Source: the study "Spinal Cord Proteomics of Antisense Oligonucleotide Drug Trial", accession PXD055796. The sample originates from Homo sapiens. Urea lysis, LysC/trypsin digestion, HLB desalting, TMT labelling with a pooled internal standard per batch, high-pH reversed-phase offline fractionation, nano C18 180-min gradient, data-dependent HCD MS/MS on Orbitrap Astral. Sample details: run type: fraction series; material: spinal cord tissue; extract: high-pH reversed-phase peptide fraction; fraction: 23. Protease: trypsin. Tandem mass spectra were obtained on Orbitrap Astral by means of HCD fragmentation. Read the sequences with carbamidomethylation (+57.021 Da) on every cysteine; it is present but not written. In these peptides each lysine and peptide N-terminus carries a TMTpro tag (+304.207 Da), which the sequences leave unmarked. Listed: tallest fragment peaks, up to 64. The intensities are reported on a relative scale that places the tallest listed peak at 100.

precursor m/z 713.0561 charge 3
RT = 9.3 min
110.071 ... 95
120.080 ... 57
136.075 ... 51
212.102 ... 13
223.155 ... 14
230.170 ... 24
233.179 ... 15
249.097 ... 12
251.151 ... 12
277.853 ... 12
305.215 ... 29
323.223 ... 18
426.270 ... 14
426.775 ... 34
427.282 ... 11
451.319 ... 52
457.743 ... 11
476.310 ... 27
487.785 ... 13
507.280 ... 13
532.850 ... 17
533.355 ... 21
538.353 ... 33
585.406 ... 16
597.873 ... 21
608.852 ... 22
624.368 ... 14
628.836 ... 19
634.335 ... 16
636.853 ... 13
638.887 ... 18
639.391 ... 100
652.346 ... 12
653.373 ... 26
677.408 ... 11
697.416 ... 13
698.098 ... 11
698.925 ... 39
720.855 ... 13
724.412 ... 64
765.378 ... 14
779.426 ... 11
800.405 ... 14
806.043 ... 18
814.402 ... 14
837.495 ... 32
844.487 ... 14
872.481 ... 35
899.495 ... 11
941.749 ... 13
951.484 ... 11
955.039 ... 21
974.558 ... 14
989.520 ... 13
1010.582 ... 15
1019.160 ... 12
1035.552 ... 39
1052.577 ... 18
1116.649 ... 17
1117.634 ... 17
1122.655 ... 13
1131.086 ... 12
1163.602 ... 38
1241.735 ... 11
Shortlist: {"FATTFYQHLADSK": "99%"}
Modifications: only the fixed ones | Formula: C87[13C]14H151N19[15N]4O27 | Theoretical neutral mass: 2136.1501 Da | Taxon: Homo sapiens | Precursor neutral mass: 2136.146 Da | Order taken from the database: F1-T3, T4-F5
Peak annotations:
110.071 ... 95 = H immonium
120.080 ... 57 = F immonium
136.075 ... 51 = Y immonium
212.102 ... 13 = unknown
223.155 ... 14 = unknown
230.170 ... 24 = unknown
233.179 ... 15 = unknown
249.097 ... 12 = unknown
251.151 ... 12 = unknown
277.853 ... 12 = unknown
305.215 ... 29 = intact tag
323.223 ... 18 = unknown
426.270 ... 14 = unknown
426.775 ... 34 = unknown
427.282 ... 11 = unknown
451.319 ... 52 = y1
457.743 ... 11 = unknown
476.310 ... 27 = unknown
487.785 ... 13 = y6^2
507.280 ... 13 = unknown
532.850 ... 17 = unknown
533.355 ... 21 = unknown
538.353 ... 33 = y2
585.406 ... 16 = unknown
597.873 ... 21 = unknown
608.852 ... 22 = unknown
624.368 ... 14 = b3
628.836 ... 19 = unknown
634.335 ... 16 = unknown
636.853 ... 13 = unknown
638.887 ... 18 = unknown
639.391 ... 100 = unknown
652.346 ... 12 = unknown
653.373 ... 26 = y3
677.408 ... 11 = unknown
697.416 ... 13 = unknown
698.098 ... 11 = unknown
698.925 ... 39 = unknown
720.855 ... 13 = unknown
724.412 ... 64 = y4
765.378 ... 14 = unknown
779.426 ... 11 = unknown
800.405 ... 14 = b11^2
806.043 ... 18 = unknown
814.402 ... 14 = unknown
837.495 ... 32 = y5
844.487 ... 14 = a5
872.481 ... 35 = b5
899.495 ... 11 = unknown
941.749 ... 13 = unknown
951.484 ... 11 = unknown
955.039 ... 21 = unknown
974.558 ... 14 = y6
989.520 ... 13 = unknown
1010.582 ... 15 = unknown
1019.160 ... 12 = unknown
1035.552 ... 39 = b6
1052.577 ... 18 = unknown
1116.649 ... 17 = unknown
1117.634 ... 17 = unknown
1122.655 ... 13 = unknown
1131.086 ... 12 = unknown
1163.602 ... 38 = b7
1241.735 ... 11 = unknown